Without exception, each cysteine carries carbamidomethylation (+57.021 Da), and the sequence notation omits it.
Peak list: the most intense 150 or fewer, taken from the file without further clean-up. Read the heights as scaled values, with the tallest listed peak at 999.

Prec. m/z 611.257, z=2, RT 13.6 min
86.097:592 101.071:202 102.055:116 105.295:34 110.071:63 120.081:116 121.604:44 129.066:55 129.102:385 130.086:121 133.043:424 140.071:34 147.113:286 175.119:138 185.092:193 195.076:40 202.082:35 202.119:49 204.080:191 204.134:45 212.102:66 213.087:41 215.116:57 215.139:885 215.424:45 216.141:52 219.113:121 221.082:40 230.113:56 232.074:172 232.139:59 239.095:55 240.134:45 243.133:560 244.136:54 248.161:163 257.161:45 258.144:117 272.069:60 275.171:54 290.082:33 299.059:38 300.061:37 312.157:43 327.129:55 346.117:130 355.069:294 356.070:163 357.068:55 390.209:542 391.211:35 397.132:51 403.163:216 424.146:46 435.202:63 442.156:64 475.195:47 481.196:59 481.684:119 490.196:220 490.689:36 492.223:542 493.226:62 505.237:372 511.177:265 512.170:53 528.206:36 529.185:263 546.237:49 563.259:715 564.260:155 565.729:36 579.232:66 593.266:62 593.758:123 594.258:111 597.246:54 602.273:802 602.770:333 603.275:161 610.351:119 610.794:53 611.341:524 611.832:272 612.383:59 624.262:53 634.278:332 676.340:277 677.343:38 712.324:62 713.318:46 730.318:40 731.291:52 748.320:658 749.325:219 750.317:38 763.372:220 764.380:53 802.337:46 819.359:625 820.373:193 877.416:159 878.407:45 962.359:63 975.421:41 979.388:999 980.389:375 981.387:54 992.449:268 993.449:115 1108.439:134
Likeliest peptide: LECANEDGTGR [probable]
PTMs: only the fixed ones
Molecular formula: C46H76N16O21S
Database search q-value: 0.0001
Observed mass: 1220.499 Da
Residues whose order the peaks leave open: G8-T9
Interpreted peaks:
* 86.097 = imm. L/I
* 102.055 = imm. E
* 133.043 = imm. C(cam)
* 175.119 = y1
* 204.080 = internal CA-CO
* 215.116 = y2-NH3
* 215.139 = a2
* 216.141 = a2 isotope
* 232.074 = internal CA
* 232.139 = y2
* 243.133 = b2
* 244.136 = b2 isotope
* 272.069 = internal EC-H2O
* 290.082 = internal EC
* 346.117 = internal CAN
* 390.209 = y4
* 391.211 = y4 isotope
* 403.163 = b3
* 481.196 = y9-H2O^2+
* 481.684 = y9-NH3^2+
* 490.196 = y9^2+
* 505.237 = y5
* 634.278 = y6
* 730.318 = y7-H2O
* 731.291 = y7-NH3
* 748.320 = y7
* 749.325 = y7 isotope
* 802.337 = y8-NH3
* 819.359 = y8
* 962.359 = y9-NH3
* 979.388 = y9
* 980.389 = y9 isotope
* 981.387 = y9 2nd isotope
* 1108.439 = y10
Likely also present: QTDNSLAGCQK [z=2] - y1 147.113, b2 230.113, y2 275.171, y3 435.202, y4 492.223, y5 563.259, y6 676.340, y7 763.372, y8 877.416, y9 992.449

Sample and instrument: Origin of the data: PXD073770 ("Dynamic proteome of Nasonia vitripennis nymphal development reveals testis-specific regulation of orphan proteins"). Sample source (organism): Nasonia vitripennis. The proteins underwent trypsin digestion. Measured on Q Exactive HF.